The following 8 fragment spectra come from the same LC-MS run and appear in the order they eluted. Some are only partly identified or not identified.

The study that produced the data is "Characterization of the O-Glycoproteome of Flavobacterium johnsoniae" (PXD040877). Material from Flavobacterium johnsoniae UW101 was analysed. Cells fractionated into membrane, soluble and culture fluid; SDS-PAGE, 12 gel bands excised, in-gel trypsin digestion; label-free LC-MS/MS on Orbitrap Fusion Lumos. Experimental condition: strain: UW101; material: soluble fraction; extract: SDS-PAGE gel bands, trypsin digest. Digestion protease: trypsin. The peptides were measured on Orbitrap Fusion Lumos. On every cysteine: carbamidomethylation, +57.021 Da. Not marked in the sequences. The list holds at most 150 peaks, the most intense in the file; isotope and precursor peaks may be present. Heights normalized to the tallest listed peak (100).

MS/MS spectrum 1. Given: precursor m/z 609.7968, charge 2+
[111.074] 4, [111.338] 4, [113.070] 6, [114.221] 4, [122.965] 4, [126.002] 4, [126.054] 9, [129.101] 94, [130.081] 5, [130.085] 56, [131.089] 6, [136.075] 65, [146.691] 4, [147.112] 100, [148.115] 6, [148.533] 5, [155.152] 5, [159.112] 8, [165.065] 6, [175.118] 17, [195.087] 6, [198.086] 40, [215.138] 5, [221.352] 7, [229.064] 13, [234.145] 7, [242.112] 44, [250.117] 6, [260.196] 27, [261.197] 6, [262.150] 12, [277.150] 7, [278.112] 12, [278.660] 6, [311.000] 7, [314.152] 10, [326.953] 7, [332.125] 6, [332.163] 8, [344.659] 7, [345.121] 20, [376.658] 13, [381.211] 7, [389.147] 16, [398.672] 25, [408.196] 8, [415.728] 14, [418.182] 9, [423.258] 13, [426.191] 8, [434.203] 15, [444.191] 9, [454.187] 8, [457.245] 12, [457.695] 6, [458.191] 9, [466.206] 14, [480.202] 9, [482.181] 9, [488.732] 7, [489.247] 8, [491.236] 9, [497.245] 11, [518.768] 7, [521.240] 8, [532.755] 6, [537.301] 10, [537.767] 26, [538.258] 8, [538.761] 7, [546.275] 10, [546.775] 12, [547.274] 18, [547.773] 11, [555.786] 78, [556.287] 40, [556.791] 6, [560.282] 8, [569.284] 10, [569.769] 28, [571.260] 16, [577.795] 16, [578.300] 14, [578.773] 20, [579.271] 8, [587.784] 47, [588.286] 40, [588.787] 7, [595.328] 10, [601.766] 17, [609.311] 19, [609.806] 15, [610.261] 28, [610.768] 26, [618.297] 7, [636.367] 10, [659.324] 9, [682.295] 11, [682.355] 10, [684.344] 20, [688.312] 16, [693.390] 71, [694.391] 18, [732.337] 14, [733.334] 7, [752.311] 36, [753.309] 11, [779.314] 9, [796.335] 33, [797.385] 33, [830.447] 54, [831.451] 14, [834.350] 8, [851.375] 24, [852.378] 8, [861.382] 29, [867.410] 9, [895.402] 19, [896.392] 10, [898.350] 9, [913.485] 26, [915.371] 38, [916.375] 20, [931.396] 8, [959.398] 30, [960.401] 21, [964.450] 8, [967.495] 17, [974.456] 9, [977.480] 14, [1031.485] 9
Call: (+26)-TNM(ox)HGVNYIK
Reliability: 0.80
Next best: none found
Marked peaks: 129.101 is y1-H2O; 130.085 is y1-NH3; 131.089 is y1-NH3 M+1; 136.075 is imm(Y); 147.112 is y1; 148.115 is y1 M+1; 242.112 is b2; 260.196 is y2; 261.197 is y2 M+1; 389.147 is b3; 398.672 is b7^2; 408.196 is int HGVN; 415.728 is y7^2; 423.258 is y3; 434.203 is int GVNY; 457.245 is y8-CH4SO^2; 480.202 is b8^2; 489.247 is y8^2; 537.301 is y4; 577.795 is parent-CH4SO^2; 578.300 is parent-CH4SO^2 M+1; 618.297 is b6-CH4SO; 636.367 is y5; 682.295 is b6; 693.390 is y6; 694.391 is y6 M+1; 732.337 is b7-CH4SO; 733.334 is b7-CH4SO M+1; 779.314 is b7-NH3; 796.335 is b7; 830.447 is y7; 831.451 is y7 M+1; 895.402 is b8-CH4SO; 913.485 is y8-CH4SO; 959.398 is b8; 960.401 is b8 M+1; 977.480 is y8

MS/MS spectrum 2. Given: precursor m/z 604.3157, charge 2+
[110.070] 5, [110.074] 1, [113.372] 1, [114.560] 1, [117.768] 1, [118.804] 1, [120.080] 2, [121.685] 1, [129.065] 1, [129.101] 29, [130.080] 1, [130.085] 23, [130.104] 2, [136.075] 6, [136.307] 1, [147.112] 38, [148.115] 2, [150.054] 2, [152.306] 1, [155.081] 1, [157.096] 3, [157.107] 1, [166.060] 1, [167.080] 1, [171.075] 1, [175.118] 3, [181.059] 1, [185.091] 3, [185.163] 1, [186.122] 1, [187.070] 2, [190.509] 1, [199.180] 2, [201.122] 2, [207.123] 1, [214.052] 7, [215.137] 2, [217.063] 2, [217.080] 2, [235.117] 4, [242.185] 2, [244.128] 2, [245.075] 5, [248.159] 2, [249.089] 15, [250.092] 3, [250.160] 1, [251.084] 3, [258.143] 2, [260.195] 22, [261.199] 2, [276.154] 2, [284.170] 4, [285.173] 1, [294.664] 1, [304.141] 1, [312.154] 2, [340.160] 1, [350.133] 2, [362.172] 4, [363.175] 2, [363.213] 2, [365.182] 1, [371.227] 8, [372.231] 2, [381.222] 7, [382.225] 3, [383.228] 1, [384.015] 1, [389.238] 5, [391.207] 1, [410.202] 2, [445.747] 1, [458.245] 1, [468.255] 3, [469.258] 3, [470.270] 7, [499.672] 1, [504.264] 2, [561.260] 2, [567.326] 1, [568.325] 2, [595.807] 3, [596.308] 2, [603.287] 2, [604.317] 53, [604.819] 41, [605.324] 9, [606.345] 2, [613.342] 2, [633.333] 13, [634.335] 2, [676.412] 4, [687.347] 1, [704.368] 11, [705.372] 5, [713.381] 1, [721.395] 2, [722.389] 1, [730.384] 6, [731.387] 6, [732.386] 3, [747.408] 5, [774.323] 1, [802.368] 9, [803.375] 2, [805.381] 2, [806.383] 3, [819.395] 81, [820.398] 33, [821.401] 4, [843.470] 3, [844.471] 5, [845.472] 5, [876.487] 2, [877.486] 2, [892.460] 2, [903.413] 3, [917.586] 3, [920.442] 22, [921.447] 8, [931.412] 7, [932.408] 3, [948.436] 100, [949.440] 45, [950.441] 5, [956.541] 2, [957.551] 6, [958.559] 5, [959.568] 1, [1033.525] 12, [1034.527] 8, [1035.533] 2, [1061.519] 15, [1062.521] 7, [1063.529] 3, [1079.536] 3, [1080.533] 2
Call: RLGE(me)YADEIK
Reliability: 0.85
Next best: none found
Mass error: -6.3 ppm
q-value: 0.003
Taxon: Flavobacterium johnsoniae
Marked peaks: 129.101 is y1-H2O; 130.085 is y1-NH3; 130.104 is y1-H2O M+1; 136.075 is imm(Y); 147.112 is y1; 148.115 is y1 M+1; 187.070 is int AD; 217.080 is int DE-CO; 242.185 is y2-H2O; 245.075 is int DE; 260.195 is y2; 261.199 is y2 M+1; 350.133 is int YAD; 371.227 is y3-H2O; 372.231 is y3-H2O M+1; 389.238 is y3; 410.202 is b7^2; 470.270 is b4; 504.264 is y4; 595.807 is parent-NH3^2; 596.308 is parent-NH3^2 M+1; 604.317 is parent^2; 604.819 is parent^2 M+1; 605.324 is parent^2 M+2; 633.333 is b5; 634.335 is b5 M+1; 687.347 is b6-NH3; 704.368 is b6; 705.372 is b6 M+1; 802.368 is b7-NH3; 803.375 is b7-NH3 M+1; 819.395 is b7; 820.398 is b7 M+1; 821.401 is b7 M+2; 920.442 is a8; 921.447 is a8 M+1; 931.412 is b8-NH3; 932.408 is b8-NH3 M+1; 948.436 is b8; 949.440 is b8 M+1; 950.441 is b8 M+2; 1033.525 is a9; 1034.527 is a9 M+1; 1035.533 is a9 M+2; 1061.519 is b9; 1062.521 is b9 M+1; 1063.529 is b9 M+2

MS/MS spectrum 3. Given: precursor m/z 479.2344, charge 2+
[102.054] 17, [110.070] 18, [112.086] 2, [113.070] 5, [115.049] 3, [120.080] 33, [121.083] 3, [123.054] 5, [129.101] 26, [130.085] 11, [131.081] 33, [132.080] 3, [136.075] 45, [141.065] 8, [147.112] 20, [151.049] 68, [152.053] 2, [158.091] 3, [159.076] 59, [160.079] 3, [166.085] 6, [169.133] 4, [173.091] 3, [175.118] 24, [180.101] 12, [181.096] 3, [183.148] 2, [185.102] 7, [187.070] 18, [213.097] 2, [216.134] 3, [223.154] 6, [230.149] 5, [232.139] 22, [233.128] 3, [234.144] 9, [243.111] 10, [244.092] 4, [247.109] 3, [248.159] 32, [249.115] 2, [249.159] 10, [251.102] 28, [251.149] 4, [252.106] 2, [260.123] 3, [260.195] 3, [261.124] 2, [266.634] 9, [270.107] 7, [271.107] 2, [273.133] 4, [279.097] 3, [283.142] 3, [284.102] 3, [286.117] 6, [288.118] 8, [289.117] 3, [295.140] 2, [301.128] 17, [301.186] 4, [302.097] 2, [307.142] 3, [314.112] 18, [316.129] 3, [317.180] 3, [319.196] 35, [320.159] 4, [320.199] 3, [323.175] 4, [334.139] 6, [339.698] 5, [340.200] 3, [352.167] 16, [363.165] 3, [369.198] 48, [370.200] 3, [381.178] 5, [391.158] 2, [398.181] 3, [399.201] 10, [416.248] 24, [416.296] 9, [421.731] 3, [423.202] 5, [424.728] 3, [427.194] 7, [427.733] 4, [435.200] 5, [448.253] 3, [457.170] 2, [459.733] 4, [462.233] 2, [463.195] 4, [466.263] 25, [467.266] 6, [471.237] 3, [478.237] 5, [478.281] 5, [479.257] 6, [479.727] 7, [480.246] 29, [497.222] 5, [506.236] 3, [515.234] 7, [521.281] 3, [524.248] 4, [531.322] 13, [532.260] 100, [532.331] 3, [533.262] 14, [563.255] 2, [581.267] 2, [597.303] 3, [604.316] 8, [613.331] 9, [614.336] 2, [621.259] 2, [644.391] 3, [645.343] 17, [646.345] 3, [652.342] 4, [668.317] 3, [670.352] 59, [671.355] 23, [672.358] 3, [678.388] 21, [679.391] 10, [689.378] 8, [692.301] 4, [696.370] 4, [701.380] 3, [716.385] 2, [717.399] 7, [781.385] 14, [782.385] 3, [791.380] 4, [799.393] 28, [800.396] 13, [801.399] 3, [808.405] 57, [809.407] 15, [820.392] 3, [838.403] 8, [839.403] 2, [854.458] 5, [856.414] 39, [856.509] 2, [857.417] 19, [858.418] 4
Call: TGEGFFATK
Reliability: 0.99
Next best: none found
Mass error: -6.4 ppm
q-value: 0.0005
Taxon: Flavobacterium johnsoniae
Marked peaks: 102.054 is imm(E); 120.080 is imm(F); 121.083 is imm(F) M+1; 129.101 is y1-H2O; 130.085 is y1-NH3; 131.081 is a2; 141.065 is b2-H2O; 147.112 is y1; 159.076 is b2; 160.079 is b2 M+1; 230.149 is y2-H2O; 244.092 is int GEG; 248.159 is y2; 260.123 is a3; 270.107 is b3-H2O; 288.118 is b3; 301.186 is y3-H2O; 316.129 is int EGF-H2O; 319.196 is y3; 320.159 is int FAT; 320.199 is y3 M+1; 334.139 is int EGF; 391.158 is int GEGF; 423.202 is int GFFA; 448.253 is y4-H2O; 466.263 is y4; 467.266 is y4 M+1; 613.331 is y5; 614.336 is y5 M+1; 621.259 is b6-H2O; 652.342 is y6-H2O; 670.352 is y6; 671.355 is y6 M+1; 672.358 is y6 M+2; 692.301 is b7-H2O; 781.385 is y7-H2O; 782.385 is y7-H2O M+1; 799.393 is y7; 800.396 is y7 M+1; 801.399 is y7 M+2; 838.403 is y8-H2O; 839.403 is y8-H2O M+1; 856.414 is y8; 857.417 is y8 M+1; 858.418 is y8 M+2

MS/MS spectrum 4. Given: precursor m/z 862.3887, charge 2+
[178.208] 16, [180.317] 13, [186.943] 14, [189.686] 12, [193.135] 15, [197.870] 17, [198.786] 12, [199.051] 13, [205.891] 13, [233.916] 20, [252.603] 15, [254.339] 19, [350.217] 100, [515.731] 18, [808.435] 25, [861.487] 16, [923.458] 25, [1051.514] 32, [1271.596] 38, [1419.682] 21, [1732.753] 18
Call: GTM(ox)FGYQDMIVDFR(me2)
Reliability: 0.40
Next best: none found
Marked peaks: 350.217 is y2; 808.435 is y6; 923.458 is y7; 1051.514 is y8; 1271.596 is y10

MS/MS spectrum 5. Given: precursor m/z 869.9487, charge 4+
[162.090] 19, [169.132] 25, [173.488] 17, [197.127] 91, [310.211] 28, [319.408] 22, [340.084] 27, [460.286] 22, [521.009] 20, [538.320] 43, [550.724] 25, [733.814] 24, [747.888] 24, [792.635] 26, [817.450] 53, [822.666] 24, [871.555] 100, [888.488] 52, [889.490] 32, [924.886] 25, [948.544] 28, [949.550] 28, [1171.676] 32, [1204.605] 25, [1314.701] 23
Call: (+26)-IGILDASECPPTFGVPHDM(ox)IIGIIAGGDTAIRK
Reliability: 0.35
Next best: none found
Marked peaks: 169.132 is a2; 197.127 is b2; 310.211 is b3; 538.320 is b5; 817.450 is y8; 888.488 is y9; 889.490 is y9 M+1; 1171.676 is y12

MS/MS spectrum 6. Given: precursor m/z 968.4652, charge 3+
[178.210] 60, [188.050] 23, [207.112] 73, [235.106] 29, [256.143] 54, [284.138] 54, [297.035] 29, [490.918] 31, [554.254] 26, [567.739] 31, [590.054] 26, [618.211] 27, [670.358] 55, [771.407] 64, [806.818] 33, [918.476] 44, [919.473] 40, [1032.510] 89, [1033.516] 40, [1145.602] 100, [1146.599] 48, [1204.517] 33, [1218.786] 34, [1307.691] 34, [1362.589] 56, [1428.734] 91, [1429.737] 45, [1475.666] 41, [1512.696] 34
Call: SFDN(deam)DNLIHFSAIPWLNFTSISHAR
Reliability: 0.50
Next best: SFDNDN(deam)LIHFSAIPWLNFTSISHAR (prob. 0.35)
Same sequence; the site is what is uncertain.
Taxon: Flavobacterium johnsoniae
Marked peaks for the leading candidate: 207.112 is a2; 235.106 is b2; 256.143 is int PW-CO; 284.138 is int PW; 670.358 is y6; 771.407 is y7; 918.476 is y8; 919.473 is y8 M+1; 1032.510 is y9; 1033.516 is y9 M+1; 1145.602 is y10; 1146.599 is y10 M+1; 1204.517 is b10; 1362.589 is b12; 1428.734 is y12; 1429.737 is y12 M+1; 1475.666 is b13

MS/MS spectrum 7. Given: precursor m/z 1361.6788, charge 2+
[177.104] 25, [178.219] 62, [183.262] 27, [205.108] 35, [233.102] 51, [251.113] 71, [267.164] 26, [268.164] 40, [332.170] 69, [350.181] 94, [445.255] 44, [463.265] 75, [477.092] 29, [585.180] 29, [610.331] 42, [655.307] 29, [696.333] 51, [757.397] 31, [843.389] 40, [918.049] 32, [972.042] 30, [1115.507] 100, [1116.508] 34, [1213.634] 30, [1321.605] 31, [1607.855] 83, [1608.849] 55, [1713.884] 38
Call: (ac)-HAVIFFENDPPLSYYQILEGTVK
Reliability: 0.40
Next best: none found
Marked peaks: 233.102 is b2-H2O; 251.113 is b2; 332.170 is b3-H2O; 350.181 is b3; 445.255 is b4-H2O; 463.265 is b4; 610.331 is b5; 655.307 is b11^2; 757.397 is b6; 1115.507 is b9; 1116.508 is b9 M+1; 1213.634 is y10; 1607.855 is y14; 1608.849 is y14 M+1

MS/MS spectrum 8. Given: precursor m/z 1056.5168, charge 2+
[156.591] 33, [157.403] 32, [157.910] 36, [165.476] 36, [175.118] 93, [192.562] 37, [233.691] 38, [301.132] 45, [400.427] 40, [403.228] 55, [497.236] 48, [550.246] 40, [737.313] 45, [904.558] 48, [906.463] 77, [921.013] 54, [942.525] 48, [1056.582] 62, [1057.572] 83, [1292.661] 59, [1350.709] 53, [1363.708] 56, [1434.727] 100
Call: ENTFSVAAAW(ox)LAFGLDIDR
Reliability: 0.40
Next best: none found
Marked peaks: 175.118 is y1; 403.228 is y3; 906.463 is y8; 1292.661 is y11; 1434.727 is y13